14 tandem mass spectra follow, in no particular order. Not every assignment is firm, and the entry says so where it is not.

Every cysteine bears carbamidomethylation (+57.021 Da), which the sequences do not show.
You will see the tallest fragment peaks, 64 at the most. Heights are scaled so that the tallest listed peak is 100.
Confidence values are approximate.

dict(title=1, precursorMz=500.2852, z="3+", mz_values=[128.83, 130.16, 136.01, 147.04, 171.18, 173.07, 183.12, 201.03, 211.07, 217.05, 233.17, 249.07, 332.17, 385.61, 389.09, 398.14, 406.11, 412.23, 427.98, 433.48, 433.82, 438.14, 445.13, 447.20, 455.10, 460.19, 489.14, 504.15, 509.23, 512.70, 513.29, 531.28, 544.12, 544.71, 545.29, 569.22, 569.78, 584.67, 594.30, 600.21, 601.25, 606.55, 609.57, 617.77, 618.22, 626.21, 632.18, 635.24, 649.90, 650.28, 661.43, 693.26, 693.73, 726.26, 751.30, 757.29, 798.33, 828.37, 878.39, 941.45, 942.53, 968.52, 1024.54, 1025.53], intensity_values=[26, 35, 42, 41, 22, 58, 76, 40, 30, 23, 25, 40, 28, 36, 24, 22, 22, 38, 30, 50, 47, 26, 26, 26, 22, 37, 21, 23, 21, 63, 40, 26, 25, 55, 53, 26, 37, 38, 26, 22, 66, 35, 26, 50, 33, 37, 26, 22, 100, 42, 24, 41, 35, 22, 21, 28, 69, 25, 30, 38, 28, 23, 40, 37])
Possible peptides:
1. ISPIM[Oxidation]IQRPDGKK: high
Mods: oxidation on M5 | Calculated monoisotopic mass: 1497.8337 Da | Share of listed intensity explained: 29% | Protein: Carboxysome assembly protein CcmM (Tery_3849, Q10XY3)
Peak identities: 649.90 -> y(11)++; 601.25 -> y(10)++; 173.07 -> a(2)+; 544.71 -> y(9)++; 433.82 -> y(11)+++; 147.04 -> y(1)+; 693.26 -> y(12)++; 201.03 -> b(2)+; 584.67 -> b(10)++; 941.45 -> y(8)+; 942.53 -> y(8)+ iso1; 332.17 -> y(3)+; 447.20 -> y(4)+; 828.37 -> y(7)+; 544.12 -> y(5)+

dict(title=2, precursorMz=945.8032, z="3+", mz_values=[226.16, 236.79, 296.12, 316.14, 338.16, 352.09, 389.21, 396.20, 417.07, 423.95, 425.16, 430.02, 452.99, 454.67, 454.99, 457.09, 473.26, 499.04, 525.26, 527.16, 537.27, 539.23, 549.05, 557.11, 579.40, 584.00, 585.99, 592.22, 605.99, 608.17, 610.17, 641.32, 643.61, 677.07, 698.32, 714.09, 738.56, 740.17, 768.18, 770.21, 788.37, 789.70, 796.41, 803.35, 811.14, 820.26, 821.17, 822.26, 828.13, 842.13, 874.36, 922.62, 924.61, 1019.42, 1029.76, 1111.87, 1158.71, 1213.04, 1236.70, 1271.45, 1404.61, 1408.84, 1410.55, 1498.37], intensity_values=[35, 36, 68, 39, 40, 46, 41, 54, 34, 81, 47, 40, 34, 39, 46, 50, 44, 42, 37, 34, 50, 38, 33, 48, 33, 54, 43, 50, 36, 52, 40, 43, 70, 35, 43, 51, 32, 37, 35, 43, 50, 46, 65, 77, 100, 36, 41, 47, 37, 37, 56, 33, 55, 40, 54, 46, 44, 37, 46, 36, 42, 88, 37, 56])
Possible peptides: unknown

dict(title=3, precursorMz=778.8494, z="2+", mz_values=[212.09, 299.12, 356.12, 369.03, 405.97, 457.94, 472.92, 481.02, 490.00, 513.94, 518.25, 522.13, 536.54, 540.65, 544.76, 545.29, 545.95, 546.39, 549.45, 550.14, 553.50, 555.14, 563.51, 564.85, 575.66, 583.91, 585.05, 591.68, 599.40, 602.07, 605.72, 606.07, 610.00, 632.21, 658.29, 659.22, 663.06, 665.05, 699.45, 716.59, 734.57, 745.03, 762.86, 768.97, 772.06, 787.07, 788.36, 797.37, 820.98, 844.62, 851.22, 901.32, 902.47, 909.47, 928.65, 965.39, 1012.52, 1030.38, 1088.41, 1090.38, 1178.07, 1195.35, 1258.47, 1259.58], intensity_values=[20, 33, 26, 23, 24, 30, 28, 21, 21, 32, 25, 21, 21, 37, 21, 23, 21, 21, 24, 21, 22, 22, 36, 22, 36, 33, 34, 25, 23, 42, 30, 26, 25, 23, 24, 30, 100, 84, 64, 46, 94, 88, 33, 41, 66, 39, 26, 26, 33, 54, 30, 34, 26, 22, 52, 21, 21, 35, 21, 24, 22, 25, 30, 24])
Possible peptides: unidentified

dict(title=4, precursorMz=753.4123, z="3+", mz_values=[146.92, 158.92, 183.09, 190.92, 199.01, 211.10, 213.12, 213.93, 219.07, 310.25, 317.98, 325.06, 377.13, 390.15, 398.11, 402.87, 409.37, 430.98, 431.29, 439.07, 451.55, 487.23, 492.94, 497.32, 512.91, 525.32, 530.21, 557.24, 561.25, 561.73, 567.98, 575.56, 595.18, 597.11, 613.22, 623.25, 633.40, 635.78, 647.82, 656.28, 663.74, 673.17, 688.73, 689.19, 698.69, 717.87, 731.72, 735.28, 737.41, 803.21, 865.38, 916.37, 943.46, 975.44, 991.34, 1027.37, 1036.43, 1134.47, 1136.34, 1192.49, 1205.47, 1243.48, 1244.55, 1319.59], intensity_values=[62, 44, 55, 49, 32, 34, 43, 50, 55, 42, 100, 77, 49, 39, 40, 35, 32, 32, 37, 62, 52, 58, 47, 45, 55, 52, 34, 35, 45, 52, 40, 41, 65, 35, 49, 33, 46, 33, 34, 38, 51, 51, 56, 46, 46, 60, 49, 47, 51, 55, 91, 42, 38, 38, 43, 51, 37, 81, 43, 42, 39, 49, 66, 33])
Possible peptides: no reliable match

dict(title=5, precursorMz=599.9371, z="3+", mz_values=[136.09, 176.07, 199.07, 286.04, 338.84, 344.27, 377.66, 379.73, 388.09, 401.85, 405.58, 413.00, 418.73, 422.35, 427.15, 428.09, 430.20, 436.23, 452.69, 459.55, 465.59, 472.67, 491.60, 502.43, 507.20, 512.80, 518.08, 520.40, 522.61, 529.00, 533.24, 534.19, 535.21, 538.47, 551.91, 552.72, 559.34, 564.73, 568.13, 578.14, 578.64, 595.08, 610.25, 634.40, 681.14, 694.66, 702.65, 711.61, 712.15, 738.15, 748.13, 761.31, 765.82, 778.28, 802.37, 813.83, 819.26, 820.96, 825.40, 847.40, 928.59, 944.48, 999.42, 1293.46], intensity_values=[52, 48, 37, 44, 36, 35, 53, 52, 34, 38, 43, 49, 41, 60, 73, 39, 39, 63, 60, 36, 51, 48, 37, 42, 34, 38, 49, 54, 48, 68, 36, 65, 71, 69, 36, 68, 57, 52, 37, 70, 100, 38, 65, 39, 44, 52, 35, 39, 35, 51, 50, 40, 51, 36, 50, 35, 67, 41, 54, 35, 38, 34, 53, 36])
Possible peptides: no confident match

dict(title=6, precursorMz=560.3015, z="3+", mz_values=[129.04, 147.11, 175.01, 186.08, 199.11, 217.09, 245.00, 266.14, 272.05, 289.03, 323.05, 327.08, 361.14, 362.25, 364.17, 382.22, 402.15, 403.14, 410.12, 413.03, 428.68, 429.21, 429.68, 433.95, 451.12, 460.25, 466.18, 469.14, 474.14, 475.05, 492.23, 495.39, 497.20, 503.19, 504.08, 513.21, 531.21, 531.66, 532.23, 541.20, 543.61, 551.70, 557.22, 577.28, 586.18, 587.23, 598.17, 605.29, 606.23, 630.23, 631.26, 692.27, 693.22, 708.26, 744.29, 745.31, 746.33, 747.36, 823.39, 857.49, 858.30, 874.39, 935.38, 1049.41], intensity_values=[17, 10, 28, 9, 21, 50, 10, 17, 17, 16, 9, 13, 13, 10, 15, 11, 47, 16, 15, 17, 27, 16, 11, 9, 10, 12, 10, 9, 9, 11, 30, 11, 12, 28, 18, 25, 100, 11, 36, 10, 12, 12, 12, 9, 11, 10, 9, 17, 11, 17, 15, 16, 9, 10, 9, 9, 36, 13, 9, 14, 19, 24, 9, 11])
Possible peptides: none found

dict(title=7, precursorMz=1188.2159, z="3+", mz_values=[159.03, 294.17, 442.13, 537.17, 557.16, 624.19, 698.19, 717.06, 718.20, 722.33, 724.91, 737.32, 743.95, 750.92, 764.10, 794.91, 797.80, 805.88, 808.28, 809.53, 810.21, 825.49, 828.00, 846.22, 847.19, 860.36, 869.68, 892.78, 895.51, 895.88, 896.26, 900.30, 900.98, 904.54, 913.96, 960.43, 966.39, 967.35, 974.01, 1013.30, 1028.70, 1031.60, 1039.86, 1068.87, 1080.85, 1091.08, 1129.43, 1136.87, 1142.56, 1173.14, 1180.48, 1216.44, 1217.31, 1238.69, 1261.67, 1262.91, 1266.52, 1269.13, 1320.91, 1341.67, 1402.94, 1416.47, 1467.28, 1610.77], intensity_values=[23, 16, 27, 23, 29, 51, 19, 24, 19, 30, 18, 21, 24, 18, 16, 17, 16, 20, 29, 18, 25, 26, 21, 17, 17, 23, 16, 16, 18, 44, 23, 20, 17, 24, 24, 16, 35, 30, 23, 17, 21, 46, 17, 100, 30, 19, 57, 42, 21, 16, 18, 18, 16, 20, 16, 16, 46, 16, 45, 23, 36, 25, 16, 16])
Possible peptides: no reliable match

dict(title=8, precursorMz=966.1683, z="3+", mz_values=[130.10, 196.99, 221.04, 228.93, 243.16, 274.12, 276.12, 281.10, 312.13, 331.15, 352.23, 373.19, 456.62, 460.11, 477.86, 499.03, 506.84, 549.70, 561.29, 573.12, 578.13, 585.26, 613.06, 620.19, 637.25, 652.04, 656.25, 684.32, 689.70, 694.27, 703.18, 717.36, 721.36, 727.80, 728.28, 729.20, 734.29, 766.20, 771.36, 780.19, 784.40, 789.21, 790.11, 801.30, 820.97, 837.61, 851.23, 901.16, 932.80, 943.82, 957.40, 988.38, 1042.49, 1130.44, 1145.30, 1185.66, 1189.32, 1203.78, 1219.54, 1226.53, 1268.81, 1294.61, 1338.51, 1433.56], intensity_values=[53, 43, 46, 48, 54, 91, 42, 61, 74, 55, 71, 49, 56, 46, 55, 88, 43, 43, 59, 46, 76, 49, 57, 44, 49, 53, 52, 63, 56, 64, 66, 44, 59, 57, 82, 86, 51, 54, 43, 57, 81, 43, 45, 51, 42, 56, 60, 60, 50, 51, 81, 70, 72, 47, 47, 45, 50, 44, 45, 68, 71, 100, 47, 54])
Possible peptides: not identified

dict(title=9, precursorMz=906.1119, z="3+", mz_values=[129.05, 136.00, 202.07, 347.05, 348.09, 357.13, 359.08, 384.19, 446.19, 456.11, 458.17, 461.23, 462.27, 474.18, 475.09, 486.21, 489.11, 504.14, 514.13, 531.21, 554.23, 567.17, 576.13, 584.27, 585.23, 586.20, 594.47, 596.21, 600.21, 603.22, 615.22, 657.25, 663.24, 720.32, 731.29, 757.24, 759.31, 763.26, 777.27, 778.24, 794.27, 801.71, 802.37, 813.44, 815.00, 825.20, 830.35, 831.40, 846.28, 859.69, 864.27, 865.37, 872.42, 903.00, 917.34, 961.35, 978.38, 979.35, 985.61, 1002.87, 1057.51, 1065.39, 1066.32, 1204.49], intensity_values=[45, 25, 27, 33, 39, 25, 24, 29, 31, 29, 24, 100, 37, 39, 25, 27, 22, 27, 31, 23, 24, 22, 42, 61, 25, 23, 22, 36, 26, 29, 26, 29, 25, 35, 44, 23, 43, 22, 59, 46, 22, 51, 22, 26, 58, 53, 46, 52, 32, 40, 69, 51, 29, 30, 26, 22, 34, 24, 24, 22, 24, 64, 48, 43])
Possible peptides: no confident match

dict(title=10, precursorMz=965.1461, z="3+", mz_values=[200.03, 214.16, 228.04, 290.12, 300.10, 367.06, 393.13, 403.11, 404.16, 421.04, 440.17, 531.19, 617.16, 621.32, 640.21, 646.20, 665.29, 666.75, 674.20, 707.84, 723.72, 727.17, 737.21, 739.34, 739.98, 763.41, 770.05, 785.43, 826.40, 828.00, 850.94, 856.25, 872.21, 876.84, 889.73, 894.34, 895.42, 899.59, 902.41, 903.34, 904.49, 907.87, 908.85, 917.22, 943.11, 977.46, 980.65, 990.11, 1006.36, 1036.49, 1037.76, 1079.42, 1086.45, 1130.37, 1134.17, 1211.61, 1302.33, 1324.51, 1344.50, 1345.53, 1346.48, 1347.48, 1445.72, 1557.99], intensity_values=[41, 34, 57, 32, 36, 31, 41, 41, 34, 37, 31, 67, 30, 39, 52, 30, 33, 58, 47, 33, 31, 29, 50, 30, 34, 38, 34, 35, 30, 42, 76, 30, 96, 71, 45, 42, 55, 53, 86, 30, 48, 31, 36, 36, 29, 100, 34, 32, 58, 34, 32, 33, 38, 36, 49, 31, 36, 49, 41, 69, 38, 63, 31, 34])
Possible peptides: unidentified

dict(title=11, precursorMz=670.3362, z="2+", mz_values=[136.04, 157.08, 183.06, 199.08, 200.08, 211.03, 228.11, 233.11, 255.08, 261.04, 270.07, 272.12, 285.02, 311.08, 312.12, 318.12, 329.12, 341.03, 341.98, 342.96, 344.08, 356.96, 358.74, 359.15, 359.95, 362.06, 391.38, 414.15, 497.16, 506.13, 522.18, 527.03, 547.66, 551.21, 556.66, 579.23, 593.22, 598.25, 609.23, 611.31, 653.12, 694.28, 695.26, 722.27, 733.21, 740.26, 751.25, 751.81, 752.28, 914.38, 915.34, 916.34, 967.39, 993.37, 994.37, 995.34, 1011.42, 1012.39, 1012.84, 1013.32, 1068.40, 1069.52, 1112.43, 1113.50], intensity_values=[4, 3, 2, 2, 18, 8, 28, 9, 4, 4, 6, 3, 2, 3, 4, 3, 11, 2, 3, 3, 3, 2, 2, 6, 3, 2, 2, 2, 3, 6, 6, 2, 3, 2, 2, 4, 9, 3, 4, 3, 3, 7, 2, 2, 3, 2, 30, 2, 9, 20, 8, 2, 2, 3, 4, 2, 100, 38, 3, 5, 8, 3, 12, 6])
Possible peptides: no reliable match

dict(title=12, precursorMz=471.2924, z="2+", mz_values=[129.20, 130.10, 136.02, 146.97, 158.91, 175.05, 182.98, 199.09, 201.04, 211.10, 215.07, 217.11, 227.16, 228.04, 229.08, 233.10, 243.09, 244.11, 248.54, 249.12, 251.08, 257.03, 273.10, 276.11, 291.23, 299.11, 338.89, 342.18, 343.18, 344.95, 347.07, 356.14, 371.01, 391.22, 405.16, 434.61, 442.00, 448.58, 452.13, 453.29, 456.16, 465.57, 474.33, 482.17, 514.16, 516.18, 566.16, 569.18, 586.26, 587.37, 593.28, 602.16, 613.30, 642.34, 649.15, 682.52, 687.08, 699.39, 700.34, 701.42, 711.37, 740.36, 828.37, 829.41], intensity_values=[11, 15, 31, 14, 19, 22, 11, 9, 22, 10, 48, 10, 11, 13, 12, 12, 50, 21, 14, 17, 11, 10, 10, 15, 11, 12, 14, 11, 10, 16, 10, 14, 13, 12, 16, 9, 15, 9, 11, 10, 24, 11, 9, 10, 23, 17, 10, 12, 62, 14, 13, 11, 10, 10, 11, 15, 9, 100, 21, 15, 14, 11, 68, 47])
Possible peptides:
1. IEILQGLR: medium
Peak identities: 699.39 -> y(6)+; 828.37 -> y(7)+; 586.26 -> y(5)+; 243.09 -> b(2)+; 215.07 -> a(2)+; 829.41 -> y(7)+ iso1; 456.16 -> y(4)-NH3+; 175.05 -> y(1)+; 700.34 -> y(6)+ iso1; 587.37 -> y(5)+ iso1; 356.14 -> b(3)+

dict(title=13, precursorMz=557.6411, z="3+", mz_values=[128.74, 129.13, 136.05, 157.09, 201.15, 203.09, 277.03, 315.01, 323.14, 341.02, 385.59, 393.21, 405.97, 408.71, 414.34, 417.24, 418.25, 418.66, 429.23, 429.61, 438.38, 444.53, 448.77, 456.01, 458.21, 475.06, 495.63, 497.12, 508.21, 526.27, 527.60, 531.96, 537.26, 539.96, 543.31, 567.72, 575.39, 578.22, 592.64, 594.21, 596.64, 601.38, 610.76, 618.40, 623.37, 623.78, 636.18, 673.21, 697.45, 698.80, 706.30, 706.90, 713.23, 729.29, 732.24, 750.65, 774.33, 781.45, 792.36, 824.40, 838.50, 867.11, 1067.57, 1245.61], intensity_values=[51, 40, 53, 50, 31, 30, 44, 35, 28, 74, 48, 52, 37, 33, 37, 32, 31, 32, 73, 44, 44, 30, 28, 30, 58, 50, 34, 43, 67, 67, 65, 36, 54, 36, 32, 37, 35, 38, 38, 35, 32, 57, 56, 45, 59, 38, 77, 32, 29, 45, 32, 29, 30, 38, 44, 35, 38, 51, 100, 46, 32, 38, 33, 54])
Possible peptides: unknown

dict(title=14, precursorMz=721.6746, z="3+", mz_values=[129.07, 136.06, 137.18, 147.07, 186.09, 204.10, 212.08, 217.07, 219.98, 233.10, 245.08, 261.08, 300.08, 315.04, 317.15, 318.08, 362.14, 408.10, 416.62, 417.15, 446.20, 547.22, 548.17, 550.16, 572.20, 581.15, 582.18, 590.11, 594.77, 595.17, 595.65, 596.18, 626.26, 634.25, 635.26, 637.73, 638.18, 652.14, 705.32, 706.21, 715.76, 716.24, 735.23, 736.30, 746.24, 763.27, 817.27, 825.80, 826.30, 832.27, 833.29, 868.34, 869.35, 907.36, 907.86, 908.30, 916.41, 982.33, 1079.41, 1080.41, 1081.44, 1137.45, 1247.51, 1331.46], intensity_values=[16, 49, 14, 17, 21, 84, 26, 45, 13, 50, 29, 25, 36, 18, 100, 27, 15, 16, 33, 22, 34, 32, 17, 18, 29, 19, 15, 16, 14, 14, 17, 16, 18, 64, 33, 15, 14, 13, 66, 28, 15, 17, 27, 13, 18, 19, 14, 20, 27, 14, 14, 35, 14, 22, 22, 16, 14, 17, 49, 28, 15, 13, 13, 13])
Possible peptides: no reliable match

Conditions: The sample is from Trichodesmium erythraeum IMS101. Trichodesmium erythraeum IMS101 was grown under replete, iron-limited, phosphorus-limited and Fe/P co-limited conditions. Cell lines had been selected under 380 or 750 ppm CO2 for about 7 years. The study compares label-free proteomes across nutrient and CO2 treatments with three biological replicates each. Experimental condition: strain: IMS101. Protease used: trypsin. The instrument was Orbitrap Fusion. Fragments were measured at unit resolution, so match them within 0.5 m/z.